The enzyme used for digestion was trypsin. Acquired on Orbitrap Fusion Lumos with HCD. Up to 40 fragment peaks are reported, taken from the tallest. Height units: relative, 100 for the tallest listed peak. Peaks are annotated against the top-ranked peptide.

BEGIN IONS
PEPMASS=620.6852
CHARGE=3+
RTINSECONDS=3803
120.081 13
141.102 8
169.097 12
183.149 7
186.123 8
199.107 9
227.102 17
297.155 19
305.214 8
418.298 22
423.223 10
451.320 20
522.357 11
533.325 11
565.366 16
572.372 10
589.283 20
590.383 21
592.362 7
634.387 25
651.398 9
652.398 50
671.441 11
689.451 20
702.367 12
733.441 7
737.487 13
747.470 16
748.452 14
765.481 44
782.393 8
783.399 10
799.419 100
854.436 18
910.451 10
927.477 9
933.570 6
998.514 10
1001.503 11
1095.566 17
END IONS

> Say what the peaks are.
120.081 imm F
141.102 int. PA-CO
169.097 int. PA
297.155 int. PAQ
305.214 tag ion
418.298 b1
565.366 b2
589.283 y4
634.387 b3-H2O
652.398 b3
702.367 y5
737.487 a4
747.470 b4-H2O
765.481 b4
782.393 y6-NH3
799.419 y6
910.451 y7-NH3
927.477 y7
933.570 b6
998.514 y8
1095.566 y9

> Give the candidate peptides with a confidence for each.
[+304.2071]-LFSLPAQPLWNNR (confidence 99%)

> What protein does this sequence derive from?
Double-strand-break repair protein rad21 homolog (RAD21, O60216), residues 372 to 384.

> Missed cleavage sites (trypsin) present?
No missed cleavages.

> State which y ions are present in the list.
y4, y5, y6, y7, y8 and y9.

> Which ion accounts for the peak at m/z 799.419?
Ion y6 is the peak at m/z 799.419: the last 6 residues (PLWNNR), charge 1+.